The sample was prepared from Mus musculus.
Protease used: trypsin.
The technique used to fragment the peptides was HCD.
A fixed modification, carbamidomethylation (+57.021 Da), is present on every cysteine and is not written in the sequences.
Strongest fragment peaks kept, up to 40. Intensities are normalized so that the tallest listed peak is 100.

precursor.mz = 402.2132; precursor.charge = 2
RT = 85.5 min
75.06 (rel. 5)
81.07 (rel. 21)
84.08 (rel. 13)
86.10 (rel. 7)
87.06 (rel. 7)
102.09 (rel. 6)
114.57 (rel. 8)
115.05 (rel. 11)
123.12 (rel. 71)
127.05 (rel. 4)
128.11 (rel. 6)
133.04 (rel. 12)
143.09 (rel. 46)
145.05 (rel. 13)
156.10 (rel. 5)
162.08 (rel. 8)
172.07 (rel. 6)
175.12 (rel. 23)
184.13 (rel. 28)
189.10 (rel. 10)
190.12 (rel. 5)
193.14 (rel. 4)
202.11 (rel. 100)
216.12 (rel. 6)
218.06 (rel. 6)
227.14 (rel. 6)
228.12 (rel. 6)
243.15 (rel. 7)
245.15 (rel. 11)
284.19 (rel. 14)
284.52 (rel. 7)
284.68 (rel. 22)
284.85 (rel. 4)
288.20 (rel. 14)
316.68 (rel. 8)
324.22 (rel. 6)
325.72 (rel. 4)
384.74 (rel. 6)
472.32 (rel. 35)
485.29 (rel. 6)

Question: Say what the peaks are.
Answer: 86.10 = imm L/I; 87.06 = a(2); 115.05 = b(2); 133.04 = imm C(cam); 172.07 = b(3); 175.12 = y(1); 288.20 = y(2); 316.68 = y(5)++; 472.32 = y(4)

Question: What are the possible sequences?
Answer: GGGCALLR
Est. probability: 0.98
Other contenders: none

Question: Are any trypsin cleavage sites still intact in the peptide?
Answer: Zero.